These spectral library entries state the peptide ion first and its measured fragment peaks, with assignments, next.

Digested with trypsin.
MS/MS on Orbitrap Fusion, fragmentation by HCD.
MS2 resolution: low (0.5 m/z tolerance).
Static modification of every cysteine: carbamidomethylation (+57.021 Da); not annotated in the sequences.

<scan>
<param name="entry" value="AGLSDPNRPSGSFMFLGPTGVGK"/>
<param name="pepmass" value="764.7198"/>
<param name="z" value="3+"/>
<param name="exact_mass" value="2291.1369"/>
<productMz>120.22 121.09 129.07 204.06 207.10 217.08 235.07 242.07 303.24 329.12 346.14 360.18 444.31 558.34 559.40 570.25 615.41 616.37 617.36 634.50 644.47 647.15 648.05 652.55 662.51 678.32 686.81 688.32 698.58 709.52 710.49 728.44 729.40 757.00 771.64 811.48 812.51 821.20 871.77 872.37 875.57 876.58 881.50 922.12 925.25 926.21 938.74 948.21 965.31 966.02 972.38 974.24 982.69 983.51 1003.63 1006.37 1026.23 1027.10 1030.73 1065.22 1073.72 1074.51 1287.61 1293.56</productMz>
<I>19.1 10.3 16.5 22.8 28.0 17.0 15.7 18.8 11.3 10.6 15.1 10.0 12.0 15.7 12.6 12.1 78.6 27.1 11.3 14.5 11.0 11.3 20.3 12.7 13.3 10.2 10.2 10.1 11.2 17.3 14.4 37.9 16.9 11.9 48.4 15.1 10.4 35.9 21.8 21.5 26.5 20.7 9.9 26.2 100.0 73.6 12.7 12.4 16.0 42.3 11.0 12.6 17.7 11.1 10.8 10.1 54.9 62.3 28.2 9.9 20.5 22.2 10.1 14.2</I>
<assignment>"Imm-F" "" "b2" "y2" "" "" "" "b3" "y3" "b4" "" "y4" "b5" "y6" "" "b12++" "y7" "y7 13C" "" "" "" "" "" "" "" "" "" "" "" "b14++" "" "y8" "y8 13C" "" "" "b8" "" "" "" "" "y9" "" "" "" "y18++" "" "" "" "" "" "" "" "y19++" "" "" "y10" "y20++" "" "" "" "b22++ or y21-H2O++" "" "" ""</assignment>
</scan>
Est. probability: 0.99

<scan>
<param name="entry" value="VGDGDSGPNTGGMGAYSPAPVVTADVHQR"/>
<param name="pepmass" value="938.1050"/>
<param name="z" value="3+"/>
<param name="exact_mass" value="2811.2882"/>
<productMz>135.99 169.14 175.10 197.09 365.12 373.08 413.83 440.30 463.37 503.57 539.34 561.49 573.35 596.58 602.17 628.31 630.18 635.27 637.34 645.56 646.47 654.33 672.45 689.12 696.56 725.38 726.42 746.14 755.05 775.16 776.91 781.76 826.39 827.37 832.66 871.18 900.47 916.34 917.26 920.52 925.48 926.45 953.37 957.29 959.20 1024.58 1032.28 1097.67 1113.98 1121.58 1122.59 1123.44 1124.61 1125.46 1128.37 1142.05 1145.39 1185.40 1273.51 1274.43 1289.70 1290.71 1376.70 1523.57</productMz>
<I>18.2 24.7 9.0 13.1 7.4 7.7 11.8 10.2 12.7 8.2 18.3 100.0 9.9 9.7 14.6 10.1 7.8 9.7 9.1 36.2 10.2 12.7 14.2 22.8 8.3 11.4 15.1 8.4 9.9 28.9 9.1 7.5 43.9 12.6 8.0 8.0 11.9 7.6 7.5 7.7 30.2 20.1 7.6 10.7 8.5 12.6 8.6 8.4 7.6 69.3 46.7 10.8 16.6 8.7 8.9 7.4 11.9 9.5 12.5 13.2 27.8 37.6 9.5 10.1</I>
<assignment>"Imm-Y" "" "y1" "" "" "" "y7++" "y3" "y8++" "" "y4" "y10++" "b13++" "" "b14++" "b15-H2O++" "" "" "b15++ or y5-NH3" "y12++" "" "y5" "" "y13++" "" "y6" "" "" "" "" "" "" "y7" "y7 13C" "" "" "" "" "" "" "y8" "y8 13C" "" "y19++ or b11" "" "y9" "" "" "" "y10" "y10 13C" "" "" "" "b13-NH3 or b25-H2O++" "y23++" "b13" "y24++ or b14-NH3" "b15" "" "y12" "" "y13" "b17"</assignment>
</scan>
Est. probability: 0.99